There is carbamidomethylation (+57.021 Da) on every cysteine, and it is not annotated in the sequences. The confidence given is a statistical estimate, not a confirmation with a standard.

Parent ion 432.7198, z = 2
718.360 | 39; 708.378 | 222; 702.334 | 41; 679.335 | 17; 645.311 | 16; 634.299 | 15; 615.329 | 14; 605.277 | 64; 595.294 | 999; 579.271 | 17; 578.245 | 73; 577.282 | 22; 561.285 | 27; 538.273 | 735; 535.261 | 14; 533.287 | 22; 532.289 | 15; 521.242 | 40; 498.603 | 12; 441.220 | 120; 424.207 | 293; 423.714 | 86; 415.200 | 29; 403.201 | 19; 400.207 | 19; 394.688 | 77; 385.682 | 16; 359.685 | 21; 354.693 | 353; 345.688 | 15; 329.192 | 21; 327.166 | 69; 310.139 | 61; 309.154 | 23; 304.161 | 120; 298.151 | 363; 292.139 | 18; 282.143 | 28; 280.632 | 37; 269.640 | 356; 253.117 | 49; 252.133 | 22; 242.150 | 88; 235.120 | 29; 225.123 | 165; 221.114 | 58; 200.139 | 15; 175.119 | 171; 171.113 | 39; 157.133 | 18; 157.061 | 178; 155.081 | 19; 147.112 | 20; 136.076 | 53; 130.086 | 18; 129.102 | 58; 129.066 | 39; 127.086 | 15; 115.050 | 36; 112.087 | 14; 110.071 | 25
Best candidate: [+42.0106]-NLGPHER
Probability: 85%
Runners-up: something else [15%]
Mods: acetylation on the N-terminus
Chemical formula: C36H57N13O12
Calculated monoisotopic mass: 863.4250 Da
Precursor error: +0.1 ppm
Explained intensity: 81%
Cleavages seen: 6 of 6
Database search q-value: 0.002
Measured neutral mass: 863.425 Da
Annotation:
110.07  Imm-H
112.09  Imm-R-NH3
127.09  int(GP-CO)
129.07  a1
155.08  int(GP)
157.06  b1
171.11  int(LG)
175.12  y1
235.12  int(PH)
242.15  a2
252.13  b2-H2O
253.12  b2-NH3
269.64  y4++
292.14  int(GPH)
298.15  y5++
304.16  y2
309.15  b3-H2O
310.14  b3-NH3
327.17  b3
345.69  y6-H2O++
354.69  y6++
423.71  prec-H2O++
424.21  prec-NH3++
441.22  y3
521.24  y4-NH3
538.27  y4
577.28  y5-H2O
595.29  y5
708.38  y6

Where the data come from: The sample: run type: standard; material: synthetic tryptic peptide pool. The spectra come from Orbitrap Fusion ETD, and fragmentation was by HCD. These are synthetic peptides, not a digest.